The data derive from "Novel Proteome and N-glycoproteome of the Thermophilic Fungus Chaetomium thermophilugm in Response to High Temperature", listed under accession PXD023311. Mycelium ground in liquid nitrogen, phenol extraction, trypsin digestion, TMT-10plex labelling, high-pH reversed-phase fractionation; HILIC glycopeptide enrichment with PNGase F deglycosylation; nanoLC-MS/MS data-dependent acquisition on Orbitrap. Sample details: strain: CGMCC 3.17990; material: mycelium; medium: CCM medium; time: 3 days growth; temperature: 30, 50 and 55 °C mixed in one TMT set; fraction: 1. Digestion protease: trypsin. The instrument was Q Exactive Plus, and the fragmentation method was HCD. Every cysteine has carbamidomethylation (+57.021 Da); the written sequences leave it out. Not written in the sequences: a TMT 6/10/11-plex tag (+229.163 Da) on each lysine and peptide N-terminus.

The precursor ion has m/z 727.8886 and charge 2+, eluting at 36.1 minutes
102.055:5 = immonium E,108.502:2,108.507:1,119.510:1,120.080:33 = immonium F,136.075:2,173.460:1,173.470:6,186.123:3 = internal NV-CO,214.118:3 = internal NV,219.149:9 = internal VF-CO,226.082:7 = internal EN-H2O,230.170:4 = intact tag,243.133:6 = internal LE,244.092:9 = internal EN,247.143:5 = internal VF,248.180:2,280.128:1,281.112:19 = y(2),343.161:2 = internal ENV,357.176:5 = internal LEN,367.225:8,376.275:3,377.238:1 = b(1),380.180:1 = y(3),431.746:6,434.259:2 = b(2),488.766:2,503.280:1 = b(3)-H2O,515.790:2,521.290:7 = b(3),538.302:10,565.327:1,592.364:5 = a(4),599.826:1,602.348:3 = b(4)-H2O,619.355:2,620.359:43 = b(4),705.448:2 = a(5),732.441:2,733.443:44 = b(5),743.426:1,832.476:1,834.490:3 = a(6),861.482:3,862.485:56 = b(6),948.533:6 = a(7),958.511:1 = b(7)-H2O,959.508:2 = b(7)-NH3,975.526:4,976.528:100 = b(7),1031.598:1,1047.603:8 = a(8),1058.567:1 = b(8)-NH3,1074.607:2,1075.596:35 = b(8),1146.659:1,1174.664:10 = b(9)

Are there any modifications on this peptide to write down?
No modification to report.

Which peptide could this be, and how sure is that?
FGSVLENVVFD, probability 0.99

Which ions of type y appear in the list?
y2 and y3.